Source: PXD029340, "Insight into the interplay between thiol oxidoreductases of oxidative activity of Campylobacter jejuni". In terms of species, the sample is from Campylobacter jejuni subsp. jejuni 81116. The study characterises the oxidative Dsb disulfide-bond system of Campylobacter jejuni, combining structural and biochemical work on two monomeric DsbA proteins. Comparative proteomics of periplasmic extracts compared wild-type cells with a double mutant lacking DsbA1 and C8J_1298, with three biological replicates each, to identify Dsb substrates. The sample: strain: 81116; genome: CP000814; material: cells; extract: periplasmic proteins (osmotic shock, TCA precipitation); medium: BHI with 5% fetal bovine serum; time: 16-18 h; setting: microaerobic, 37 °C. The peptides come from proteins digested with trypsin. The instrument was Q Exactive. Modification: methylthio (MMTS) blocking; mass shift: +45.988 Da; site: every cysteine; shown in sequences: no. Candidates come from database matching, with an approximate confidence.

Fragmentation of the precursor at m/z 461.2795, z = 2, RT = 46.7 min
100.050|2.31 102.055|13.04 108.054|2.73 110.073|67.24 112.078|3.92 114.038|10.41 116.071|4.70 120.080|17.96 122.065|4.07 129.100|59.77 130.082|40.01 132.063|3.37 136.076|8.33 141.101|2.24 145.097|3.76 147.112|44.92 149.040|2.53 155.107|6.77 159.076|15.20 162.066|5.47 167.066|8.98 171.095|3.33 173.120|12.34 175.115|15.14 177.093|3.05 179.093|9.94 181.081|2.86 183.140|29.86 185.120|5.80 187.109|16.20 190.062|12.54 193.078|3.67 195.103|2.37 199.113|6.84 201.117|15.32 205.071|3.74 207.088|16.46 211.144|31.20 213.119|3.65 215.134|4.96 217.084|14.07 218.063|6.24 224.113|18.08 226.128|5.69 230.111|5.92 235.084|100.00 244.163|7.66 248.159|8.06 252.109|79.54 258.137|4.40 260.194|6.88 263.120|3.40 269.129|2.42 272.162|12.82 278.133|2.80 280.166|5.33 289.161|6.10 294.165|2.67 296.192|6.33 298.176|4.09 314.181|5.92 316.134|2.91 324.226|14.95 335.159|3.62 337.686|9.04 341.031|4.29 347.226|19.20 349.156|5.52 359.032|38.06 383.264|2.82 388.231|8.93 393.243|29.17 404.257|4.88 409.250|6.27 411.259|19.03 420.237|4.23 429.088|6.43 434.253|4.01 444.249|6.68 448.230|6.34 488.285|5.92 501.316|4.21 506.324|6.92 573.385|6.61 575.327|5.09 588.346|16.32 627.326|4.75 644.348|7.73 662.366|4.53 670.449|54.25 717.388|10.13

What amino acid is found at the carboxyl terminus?
Lysine, i.e. K.

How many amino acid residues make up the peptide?
8 residues.

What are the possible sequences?
NHPLLSIK
Confidence: 0.99
Other possibilities: none in contention

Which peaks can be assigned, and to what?
  235.084 b2-NH3
  252.109 b2
  110.073 imm(H)
  670.449 y6
  147.112 y1
  347.226 y3
  411.259 PLLS internal
  224.113 a2
  324.226 PLL internal
  388.231 b7²⁺
  644.348 b6-H2O
  260.194 y2
  349.156 b3
  575.327 b5
  404.257 y7²⁺
  662.366 b6